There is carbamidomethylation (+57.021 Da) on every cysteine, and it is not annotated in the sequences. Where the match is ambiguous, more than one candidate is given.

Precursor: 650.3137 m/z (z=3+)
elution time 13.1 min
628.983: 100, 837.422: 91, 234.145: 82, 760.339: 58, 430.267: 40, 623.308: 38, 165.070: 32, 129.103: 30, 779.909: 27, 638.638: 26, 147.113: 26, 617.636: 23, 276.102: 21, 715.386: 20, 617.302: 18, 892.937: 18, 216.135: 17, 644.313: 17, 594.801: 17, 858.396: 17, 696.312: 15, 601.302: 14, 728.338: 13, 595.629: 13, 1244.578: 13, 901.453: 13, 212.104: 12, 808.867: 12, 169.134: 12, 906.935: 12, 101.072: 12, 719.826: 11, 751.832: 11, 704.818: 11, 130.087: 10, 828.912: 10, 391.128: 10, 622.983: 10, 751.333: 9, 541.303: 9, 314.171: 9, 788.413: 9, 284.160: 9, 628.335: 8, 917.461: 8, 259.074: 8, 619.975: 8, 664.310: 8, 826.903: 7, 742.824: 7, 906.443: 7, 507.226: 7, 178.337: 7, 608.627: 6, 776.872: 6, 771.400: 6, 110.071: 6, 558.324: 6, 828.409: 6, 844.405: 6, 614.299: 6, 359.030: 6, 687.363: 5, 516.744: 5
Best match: M[Oxidation]QDEKLRDETEQPVSK
Confidence: 99%
Elemental formula: C79H133N23O32S | Precursor mass error: -0.8 ppm | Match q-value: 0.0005 | From protein: TP53-target gene 5 protein (TP53TG5, Q9Y2B4) | Location: 17-32 | Precursor neutral mass: 1947.919 Da | Stretches of unproven order: K5-L6
Peak identities:
- immonium Q, 101.072
- y1-18, 129.103
- y1-17, 130.087
- y1, 147.113
- b2-64, 212.104
- y2-18, 216.135
- y2, 234.145
- b2-17, 259.074
- b2, 276.102
- int PVS, 284.160
- b3, 391.128
- y4, 430.267
- b8^2+, 516.744
- y5-17, 541.303
- y5, 558.324
- y10^2+, 594.801
- y15^3+, 601.302
- p-64^3+, 628.983
- p-18^3+, 644.313
- y6, 687.363
- b11^2+, 696.312
- y12^2+, 715.386
- b12-18^2+, 751.333
- b12-17^2+, 751.832
- b12^2+, 760.339
- y13^2+, 779.909
- y7, 788.413
- b13^2+, 808.867
- y14-18^2+, 828.409
- y14-17^2+, 828.912
- y14^2+, 837.422
- b14^2+, 858.396
- y15-17^2+, 892.937
- y15^2+, 901.453
- b7, 917.461

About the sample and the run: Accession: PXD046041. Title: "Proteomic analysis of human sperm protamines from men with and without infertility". The sample material stems from Homo sapiens. Digestion was done with trypsin. Acquisition was done on Orbitrap Fusion Lumos.